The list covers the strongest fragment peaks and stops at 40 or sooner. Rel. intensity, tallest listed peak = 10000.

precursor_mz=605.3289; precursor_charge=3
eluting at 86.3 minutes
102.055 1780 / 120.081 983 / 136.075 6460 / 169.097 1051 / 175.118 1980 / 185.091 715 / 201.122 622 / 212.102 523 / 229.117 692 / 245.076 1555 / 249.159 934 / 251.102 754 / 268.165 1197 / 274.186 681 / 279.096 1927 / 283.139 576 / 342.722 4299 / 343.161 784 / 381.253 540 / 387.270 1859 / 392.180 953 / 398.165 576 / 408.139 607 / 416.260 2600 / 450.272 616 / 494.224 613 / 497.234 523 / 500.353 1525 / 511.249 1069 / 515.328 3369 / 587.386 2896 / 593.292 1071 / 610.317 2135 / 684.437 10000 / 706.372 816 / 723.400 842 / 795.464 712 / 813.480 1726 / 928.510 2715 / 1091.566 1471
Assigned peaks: 175.118 -> y1, 274.186 -> y2, 387.270 -> y3, 500.353 -> y4, 587.386 -> y5, 684.437 -> y6, 342.722 -> y6++, 813.480 -> y7, 928.510 -> y8, 1091.566 -> y9, 229.117 -> b2, 343.161 -> b3, 511.249 -> b5, 610.317 -> b6, 723.400 -> b7, 795.464 -> y7-H2O, 494.224 -> b5-NH3, 593.292 -> b6-NH3, 706.372 -> b7-NH3, 201.122 -> a2, 169.097 -> internal PA, 185.091 -> internal PS, 212.102 -> internal NP, 245.076 -> internal DE, 251.102 -> internal YD-CO, 268.165 -> internal PAV, 279.096 -> internal YD, 283.139 -> internal NPA, 392.180 -> internal LYD, 398.165 -> internal DNPA, 408.139 -> internal YDE, 102.055 -> Imm-E, 136.075 -> Imm-Y
Proposed peptides:
* LDNPAVLYDEPSILVR [confident]
Elemental formula: C82H132N20O26; Matched intensity: 86%; Measured neutral mass: 1812.965 Da; Residues whose order the peaks leave open: L1-D2, P4-A5

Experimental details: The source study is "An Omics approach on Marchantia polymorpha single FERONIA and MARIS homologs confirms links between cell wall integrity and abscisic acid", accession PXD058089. The sample derives from Marchantia polymorpha. Sample conditions: run type: fraction series; material: thallus with rhizoids; pooled conditions: Tak-1, Tak-2, Mpfer-1, Mpmri-1; extract: strong cation exchange fractionation; fraction: SCX fraction 6. Protease used: trypsin. Spectra were acquired by HCD fragmentation; the instrument was Q Exactive Plus.